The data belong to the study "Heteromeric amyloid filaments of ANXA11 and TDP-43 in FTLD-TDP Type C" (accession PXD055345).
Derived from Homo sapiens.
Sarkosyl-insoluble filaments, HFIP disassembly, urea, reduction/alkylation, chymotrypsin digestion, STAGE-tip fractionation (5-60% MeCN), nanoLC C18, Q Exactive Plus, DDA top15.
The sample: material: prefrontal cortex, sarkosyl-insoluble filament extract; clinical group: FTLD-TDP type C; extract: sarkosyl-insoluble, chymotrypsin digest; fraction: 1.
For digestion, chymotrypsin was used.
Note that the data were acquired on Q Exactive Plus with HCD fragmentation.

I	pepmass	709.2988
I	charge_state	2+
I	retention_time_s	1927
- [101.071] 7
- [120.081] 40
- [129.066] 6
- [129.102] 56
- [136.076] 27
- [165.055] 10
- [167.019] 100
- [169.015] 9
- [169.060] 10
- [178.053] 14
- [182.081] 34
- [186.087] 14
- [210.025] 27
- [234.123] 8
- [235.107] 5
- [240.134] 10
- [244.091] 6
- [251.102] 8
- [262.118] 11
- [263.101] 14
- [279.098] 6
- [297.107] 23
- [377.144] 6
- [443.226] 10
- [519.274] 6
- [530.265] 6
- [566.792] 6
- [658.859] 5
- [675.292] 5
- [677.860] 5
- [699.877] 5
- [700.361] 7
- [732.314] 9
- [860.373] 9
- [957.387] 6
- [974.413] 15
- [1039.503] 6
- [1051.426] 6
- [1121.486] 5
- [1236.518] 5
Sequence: GQKESSDQNFDY
Reliability: 0.99
Other candidates: none in contention
Mods: none; Chemical formula: C59H84N16O25; Theoretical neutral mass: 1416.5794 Da; Precursor mass error: +2.6 ppm; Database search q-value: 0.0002; Species: Homo sapiens; Measured neutral mass: 1416.583 Da
Peak labels: 120.081 immonium F | 182.081 y1 | 136.076 immonium Y | 297.107 y2 | 974.413 b9 | 186.087 b2 | 443.226 b4 | 169.060 b2-NH3 | 860.373 b8 | 732.314 b7 | 101.071 immonium Q | 279.098 y2-H2O | 957.387 b9-NH3 | 377.144 int(NFD) | 1121.486 b10 | 1236.518 b11